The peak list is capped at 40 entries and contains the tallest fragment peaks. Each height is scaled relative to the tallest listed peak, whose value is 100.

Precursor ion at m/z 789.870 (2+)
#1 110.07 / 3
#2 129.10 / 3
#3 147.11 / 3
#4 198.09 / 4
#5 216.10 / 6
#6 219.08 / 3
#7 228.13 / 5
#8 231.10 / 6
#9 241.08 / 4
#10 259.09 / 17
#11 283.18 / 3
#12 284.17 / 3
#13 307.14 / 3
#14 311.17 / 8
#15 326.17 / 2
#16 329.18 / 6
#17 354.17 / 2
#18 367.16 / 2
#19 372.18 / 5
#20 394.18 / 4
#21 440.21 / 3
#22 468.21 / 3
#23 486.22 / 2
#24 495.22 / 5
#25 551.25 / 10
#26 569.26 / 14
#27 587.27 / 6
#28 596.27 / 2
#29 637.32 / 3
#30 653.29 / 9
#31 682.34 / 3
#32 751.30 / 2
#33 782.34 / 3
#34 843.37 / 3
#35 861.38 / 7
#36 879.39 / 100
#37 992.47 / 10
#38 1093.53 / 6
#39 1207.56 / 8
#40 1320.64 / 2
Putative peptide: EEINTIPEGTTSC(cam)K
Certainty: confident, 99%
Modifications: carbamidomethylation on C13; Formula: C64H107N17O27S; Calculated monoisotopic mass: 1577.7243 Da; Explained intensity: 88%; Bonds covered: 12 of 13; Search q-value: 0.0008; Source protein: Pyruvate:ferredoxin oxidoreductase (nifJ, E6MEU9); Protein's organism: Pseudoramibacter alactolyticus; Measured neutral mass: 1577.725 Da
What each peak is:
879.39,y(8)
259.09,b(2)
569.26,b(5)-18
992.47,y(9)
653.29,y(6)
1207.56,y(11)
311.17,int. INT-18
861.38,y(8)-18
587.27,b(5)
329.18,int. INT
231.10,a(2)
1093.53,y(10)
216.10,int. NT
372.18,b(3)
495.22,y(4)
228.13,int. IN
241.08,b(2)-18
198.09,int. NT-18
394.18,y(3)
468.21,b(4)-18
129.10,y(1)-18
307.14,y(2)
782.34,y(7)
147.11,y(1)
682.34,b(6)-18
486.22,b(4)
354.17,b(3)-18
1320.64,y(12)
596.27,y(5)

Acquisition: The study covers Anaerostipes caccae and Pseudoramibacter alactolyticus. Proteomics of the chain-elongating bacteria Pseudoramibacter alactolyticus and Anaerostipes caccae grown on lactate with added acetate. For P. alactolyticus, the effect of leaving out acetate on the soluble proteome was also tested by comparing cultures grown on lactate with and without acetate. Recorded for this sample: material: cells; time: mid-exponential phase. Cleavage enzyme: trypsin. The fragmentation method was HCD, and the measurements were made on Q Exactive.